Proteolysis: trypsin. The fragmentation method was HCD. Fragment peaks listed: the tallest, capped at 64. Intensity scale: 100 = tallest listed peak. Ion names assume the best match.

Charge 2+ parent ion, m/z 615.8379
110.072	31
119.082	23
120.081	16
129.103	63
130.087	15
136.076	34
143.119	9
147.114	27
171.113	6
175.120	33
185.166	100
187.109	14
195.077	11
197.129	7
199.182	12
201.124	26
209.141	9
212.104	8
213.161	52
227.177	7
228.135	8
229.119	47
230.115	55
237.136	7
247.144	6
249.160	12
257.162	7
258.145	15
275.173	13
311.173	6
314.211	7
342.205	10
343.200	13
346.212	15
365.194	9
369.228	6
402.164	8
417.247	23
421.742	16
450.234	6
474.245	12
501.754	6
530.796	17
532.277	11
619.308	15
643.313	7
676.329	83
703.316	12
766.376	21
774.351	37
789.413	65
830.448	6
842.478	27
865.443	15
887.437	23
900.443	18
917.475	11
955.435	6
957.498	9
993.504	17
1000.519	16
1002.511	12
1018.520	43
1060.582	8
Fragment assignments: {"147.11": "y1 +K", "275.17": "y2 +Q", "346.21": "y3 +A", "417.25": "y4 +A", "532.28": "y5 +D", "619.31": "y6 +S", "676.33": "y7 +G", "789.41": "y8 +L", "917.48": "y9 +Q", "1018.52": "y10 +T", "213.16": "b2 +LV", "314.21": "b3 +T", "129.10": "y1-H2O", "130.09": "y1-NH3", "257.16": "y2-H2O", "258.15": "y2-NH3", "900.44": "y9-NH3", "450.23": "y9-H2O++", "1000.52": "y10-H2O", "185.17": "a2", "143.12": "int(LG-CO)", "171.11": "int(LG)", "201.12": "int(VT)", "212.10": "int(TQ-H2O)", "230.12": "int(TQ)", "343.20": "int(TQL)"}
Putative peptide: LVTQLGSDAAQK - 0.99
Modifications: none | Molecular formula: C52H91N15O19 | Precursor error: -0.3 ppm | Intensity explained: 56% | Backbone bonds with an ion: 10 of 11